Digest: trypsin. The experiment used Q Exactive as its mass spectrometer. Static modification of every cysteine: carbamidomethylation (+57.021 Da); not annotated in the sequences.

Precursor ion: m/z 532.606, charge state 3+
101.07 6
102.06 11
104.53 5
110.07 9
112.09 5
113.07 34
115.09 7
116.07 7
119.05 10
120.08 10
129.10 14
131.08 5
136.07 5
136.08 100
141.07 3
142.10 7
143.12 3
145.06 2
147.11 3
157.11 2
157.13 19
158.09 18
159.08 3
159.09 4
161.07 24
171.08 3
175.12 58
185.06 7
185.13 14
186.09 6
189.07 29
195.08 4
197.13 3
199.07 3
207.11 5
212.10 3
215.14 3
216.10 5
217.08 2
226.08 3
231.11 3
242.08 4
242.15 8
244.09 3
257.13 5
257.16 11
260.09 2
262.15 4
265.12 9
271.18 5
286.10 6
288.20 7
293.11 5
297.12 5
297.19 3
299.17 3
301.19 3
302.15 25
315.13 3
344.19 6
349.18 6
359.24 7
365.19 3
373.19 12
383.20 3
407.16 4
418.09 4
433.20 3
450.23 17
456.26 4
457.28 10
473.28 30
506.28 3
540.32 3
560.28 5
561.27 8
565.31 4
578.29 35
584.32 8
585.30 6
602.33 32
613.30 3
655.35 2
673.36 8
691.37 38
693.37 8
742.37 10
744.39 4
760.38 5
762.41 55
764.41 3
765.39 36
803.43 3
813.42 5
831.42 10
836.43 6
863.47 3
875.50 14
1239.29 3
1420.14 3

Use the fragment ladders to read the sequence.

Converting the precursor at m/z 532.606 (3+) to neutral mass gives 1594.796 Da.

Take water plus a proton (19.018) as the start and read the y series from the C-terminus:
y1 175.12: +156.10 = R
y2 288.20: +113.08 = L/I
y3 359.24: +71.04 = A
y4 473.28: +114.04 = N
y5 602.33: +129.05 = E
y6 765.39: +163.06 = Y
y7 836.43: +71.04 = A
Beyond the last y ion, up to the whole peptide (MH+): 759.37 = a gap, not read here

b ions read from the N-terminal end; the starting point is a proton (1.007):
b 344.19: +343.18 = a gap, not read here
b 457.28: +113.09 = L/I
b 673.36: +216.08 = a gap that could be D + T, or E + S
b 760.38: +87.02 = S
b 831.42: +71.04 = A

Partial sequence: [gap 343.18]L[gap 216.08]SAYENALR. Each L may be isoleucine.

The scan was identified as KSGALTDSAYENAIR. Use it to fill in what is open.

343.18 = KSGA (calculated 343.186)
216.08 = TD (calculated 216.075)
Peptide mass: 1594.795 Da (calculated).

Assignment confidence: 99%
Peak identities:
y1 175.12
y2 288.20
y3 359.24
y4 473.28
y5 602.33
y6 765.39
y6++ 383.20
y7 836.43
b4 344.19
b5 457.28
b7 673.36
b8 760.38
b9 831.42
y1-H2O 157.11
y1-NH3 158.09
y2-NH3 271.18
y4-NH3 456.26
y5-H2O 584.32
y5-NH3 585.30
y10-H2O++ 561.27
b6-H2O 540.32
b7-H2O 655.35
b8-H2O 742.37
b9-H2O 813.42
SGA internal 216.10
GAL internal 242.15
ENA-H2O internal 297.12
NAI internal 299.17
ENA internal 315.13
Imm-E 102.06
Imm-R-NH3 112.09
Imm-Y 136.08